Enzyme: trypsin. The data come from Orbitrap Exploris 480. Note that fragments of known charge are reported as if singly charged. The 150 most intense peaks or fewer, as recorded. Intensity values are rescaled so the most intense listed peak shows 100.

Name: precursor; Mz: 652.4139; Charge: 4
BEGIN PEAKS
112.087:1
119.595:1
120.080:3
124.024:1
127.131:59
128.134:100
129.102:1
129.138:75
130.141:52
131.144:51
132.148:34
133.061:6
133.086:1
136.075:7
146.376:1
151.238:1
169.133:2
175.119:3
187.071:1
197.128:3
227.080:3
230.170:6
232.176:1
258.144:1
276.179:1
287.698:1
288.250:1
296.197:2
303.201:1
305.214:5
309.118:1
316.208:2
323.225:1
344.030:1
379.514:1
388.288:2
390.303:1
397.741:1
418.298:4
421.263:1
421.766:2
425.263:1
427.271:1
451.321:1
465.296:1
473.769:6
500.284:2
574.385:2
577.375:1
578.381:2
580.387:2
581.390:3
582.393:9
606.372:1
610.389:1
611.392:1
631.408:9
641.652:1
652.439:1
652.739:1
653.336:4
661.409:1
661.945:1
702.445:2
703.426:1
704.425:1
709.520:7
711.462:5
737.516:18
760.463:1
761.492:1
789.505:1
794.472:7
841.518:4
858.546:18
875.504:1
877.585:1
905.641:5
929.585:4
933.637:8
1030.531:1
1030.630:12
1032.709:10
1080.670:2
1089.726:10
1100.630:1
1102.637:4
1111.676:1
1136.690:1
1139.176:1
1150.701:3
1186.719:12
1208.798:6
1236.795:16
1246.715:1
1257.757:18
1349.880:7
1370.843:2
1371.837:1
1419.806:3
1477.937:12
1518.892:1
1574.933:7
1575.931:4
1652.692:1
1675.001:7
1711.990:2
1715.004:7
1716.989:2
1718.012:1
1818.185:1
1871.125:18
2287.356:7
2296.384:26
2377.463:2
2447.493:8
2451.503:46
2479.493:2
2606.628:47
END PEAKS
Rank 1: (tmtpro)-K(tmtpro)PVVGFIAGVTAPPGK(tmtpro)R, near certain, 99%
PTMs: a TMTpro tag on the N-terminus, a TMTpro tag on K1 and a TMTpro tag on K16 | Calculated mass: 2605.6253 Da | Mass error: +0.4 ppm | Cleavages seen: 13 of 16
Fragment assignments: imm(R-NH3) at 112.087, imm(F) at 120.080, reporter ion at 127.131, reporter ion at 128.134, reporter ion at 129.138, reporter ion at 130.141, reporter ion at 131.144, reporter ion at 132.148, y1 at 175.119, internal-GVT at 258.144, internal-PVV at 296.197, intact tag at 305.214, y5-NH3 2+ at 421.263, y6 2+ at 465.296, internal-PVVGF at 500.284, b6-NH3 2+ at 610.389, b8-NH3 2+ at 702.445, a1 at 709.520, b1 at 737.516, y4 at 761.492, y5-NH3 at 841.518, y5 at 858.546, a3 at 905.641, y6 at 929.585, b3 at 933.637, y7 at 1030.630, b4 at 1032.709, b5 at 1089.726, y9 at 1186.719, a6 at 1208.798, b6 at 1236.795, y10 at 1257.757, b7 at 1349.880, y11 at 1370.843, y11 13C at 1371.837, b9 at 1477.937, y13 at 1574.933, y13 13C at 1575.931, precursor at 2606.628